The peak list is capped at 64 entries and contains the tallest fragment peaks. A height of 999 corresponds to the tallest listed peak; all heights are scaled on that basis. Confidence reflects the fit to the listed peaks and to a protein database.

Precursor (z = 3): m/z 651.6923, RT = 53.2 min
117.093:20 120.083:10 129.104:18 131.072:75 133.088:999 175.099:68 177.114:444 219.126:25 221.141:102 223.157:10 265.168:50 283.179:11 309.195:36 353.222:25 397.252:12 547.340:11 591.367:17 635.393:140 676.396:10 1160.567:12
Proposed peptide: KMPVAEPPAENIVAM(ox)IAR
Conf.: 0.35
Also possible: KM(ox)PVAEPPAENIVAMIAR (0.25)
Localization is not certain.
Ions assigned (best match): nothing assigned

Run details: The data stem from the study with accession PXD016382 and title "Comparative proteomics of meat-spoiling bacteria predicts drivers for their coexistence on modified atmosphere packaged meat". Conditions of this sample: material: bacterial cells; medium: meat simulation medium; time: exponential growth phase. Cleaved with trypsin. The instrument was Q Exactive HF-X, and the fragmentation method was HCD.